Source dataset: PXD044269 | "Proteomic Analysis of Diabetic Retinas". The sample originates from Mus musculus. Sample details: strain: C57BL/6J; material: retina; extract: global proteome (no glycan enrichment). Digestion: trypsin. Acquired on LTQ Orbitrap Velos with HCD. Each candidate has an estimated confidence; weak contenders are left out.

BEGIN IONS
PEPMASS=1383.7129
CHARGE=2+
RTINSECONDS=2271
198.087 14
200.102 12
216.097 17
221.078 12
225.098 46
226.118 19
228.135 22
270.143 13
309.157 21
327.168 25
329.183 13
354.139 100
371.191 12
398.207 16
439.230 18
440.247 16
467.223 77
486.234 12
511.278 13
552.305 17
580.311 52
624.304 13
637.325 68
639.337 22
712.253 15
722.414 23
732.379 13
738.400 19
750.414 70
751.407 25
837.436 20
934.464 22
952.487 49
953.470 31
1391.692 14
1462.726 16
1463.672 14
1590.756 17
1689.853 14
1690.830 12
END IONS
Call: SHEILGISDPQTLAQVLTAGVQSSLSD
Posterior probability: 0.90
Precursor error: +1.1 ppm; Intensity explained: 74%; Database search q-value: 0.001; Taxon: Mus musculus; Neutral mass: 2765.411 Da
Fragment matches: 198.087: internal QS-H2O, 200.102: internal AQ, 216.097: internal QS, 221.078: y2, 225.098: b2, 226.118: internal PQ, 228.135: internal QV, 309.157: internal PQT-H2O, 327.168: internal PQT, 329.183: internal TAGV, 354.139: b3, 439.230: a4, 440.247: internal PQTL, 467.223: b4, 580.311: b5, 637.325: b6, 722.414: a7, 750.414: b7, 837.436: b8, 934.464: b9-H2O, 952.487: b9, 1391.692: b13, 1462.726: b14, 1689.853: b16